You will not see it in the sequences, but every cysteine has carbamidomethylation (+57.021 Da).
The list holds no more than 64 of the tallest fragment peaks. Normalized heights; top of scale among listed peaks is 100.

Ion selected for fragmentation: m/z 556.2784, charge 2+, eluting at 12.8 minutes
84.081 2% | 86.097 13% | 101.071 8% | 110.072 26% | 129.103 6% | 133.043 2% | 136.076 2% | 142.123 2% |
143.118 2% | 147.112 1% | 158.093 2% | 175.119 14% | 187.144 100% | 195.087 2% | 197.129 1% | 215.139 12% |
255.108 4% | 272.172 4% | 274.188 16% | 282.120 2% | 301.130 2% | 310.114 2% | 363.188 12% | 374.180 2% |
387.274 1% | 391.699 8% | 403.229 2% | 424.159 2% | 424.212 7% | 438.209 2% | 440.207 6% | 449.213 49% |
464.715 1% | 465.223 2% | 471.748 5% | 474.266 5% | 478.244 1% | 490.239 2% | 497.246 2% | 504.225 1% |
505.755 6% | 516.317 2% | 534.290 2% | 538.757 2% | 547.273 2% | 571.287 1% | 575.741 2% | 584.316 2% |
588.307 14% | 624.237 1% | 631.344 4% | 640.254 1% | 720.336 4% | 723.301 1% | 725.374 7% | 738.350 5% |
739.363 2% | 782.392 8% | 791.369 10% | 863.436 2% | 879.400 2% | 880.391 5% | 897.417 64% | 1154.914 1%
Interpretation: TIN[Deamidated]GHNAEVR, confident, 99%
Calculated monoisotopic mass: 1110.5418 Da; Error: +0.4 ppm; Intensity explained: 79%; Cleavages seen: 9 of 9; Source protein: Heterogeneous nuclear ribonucleoproteins A2/B1 (HNRNPA2B1, P22626); Protein positions: 176-185; Neutral mass: 1110.542 Da
Fragment annotation: 175.119 [y1], 274.188 [y2], 403.229 [y3], 474.266 [y4], 588.307 [y5], 725.374 [y6], 363.188 [y6²⁺], 782.392 [y7], 391.699 [y7²⁺], 897.417 [y8], 449.213 [y8²⁺], 505.755 [y9²⁺], 215.139 [b2], 158.093 [y1-NH3], 571.287 [y5-NH3], 879.400 [y8-H2O], 880.391 [y8-NH3], 440.207 [y8-H2O²⁺], 497.246 [y9-NH3²⁺], 197.129 [b2-H2O], 187.144 [a2], 547.273 [precursor-H2O²⁺], 195.087 [internal-GH], 310.114 [internal-N[Deamidated]GH], 424.159 [internal-N[Deamidated]GHN], 86.097 [immonium L/I], 110.072 [immonium H]

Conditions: The analysed material came from Homo sapiens. MS/MS fragmentation: HCD.